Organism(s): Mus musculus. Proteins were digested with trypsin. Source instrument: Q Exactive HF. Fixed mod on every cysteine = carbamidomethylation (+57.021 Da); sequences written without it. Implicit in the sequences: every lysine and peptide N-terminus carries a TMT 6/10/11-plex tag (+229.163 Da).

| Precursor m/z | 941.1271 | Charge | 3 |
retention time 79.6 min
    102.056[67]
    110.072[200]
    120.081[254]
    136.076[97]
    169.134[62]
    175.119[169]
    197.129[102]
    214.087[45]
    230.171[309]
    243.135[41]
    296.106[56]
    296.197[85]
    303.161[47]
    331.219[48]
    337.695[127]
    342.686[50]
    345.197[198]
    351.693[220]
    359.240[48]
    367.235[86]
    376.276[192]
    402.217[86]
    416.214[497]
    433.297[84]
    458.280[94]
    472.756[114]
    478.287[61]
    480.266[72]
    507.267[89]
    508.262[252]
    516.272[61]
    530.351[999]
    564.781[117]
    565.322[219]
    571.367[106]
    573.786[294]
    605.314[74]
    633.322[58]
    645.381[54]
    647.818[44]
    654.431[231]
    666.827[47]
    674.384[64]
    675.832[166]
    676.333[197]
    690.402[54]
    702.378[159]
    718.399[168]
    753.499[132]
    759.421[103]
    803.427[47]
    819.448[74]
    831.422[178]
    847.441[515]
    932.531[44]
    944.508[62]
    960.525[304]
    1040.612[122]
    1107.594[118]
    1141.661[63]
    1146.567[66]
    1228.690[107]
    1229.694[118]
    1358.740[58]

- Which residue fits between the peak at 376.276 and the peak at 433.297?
  The peaks are 57.021 apart, matching glycine (G) with residue mass 57.021.

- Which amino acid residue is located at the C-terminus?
  Lysine (K).

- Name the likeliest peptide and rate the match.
  DYPLELFM(+15.99)SQCYGNVNDPGK
Chance of being right: 99%

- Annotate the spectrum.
  E immonium	102.056
F immonium	120.081
Y immonium	136.076
whole tag	230.171
b1	345.197
y1	376.276
y2	433.297
a2	480.266
b2	508.262
y3	530.351
b3	605.314
y4	645.381
a4	690.402
b4	718.399
y5	759.421
a5	819.448
b5	847.441
a6	932.531
b6	960.525
b7	1107.594
Probable second peptide in the scan: TFSHELSDFGLESTTGEVPVVAIR (3+), giving y1 175.119, y3 359.240, b2 478.287, b3 565.322, y6 654.431, b4 702.378, y7 753.499, b5 831.422, b6 944.508, y10 1040.612, y11 1141.661, b8 1146.567, y12 1228.690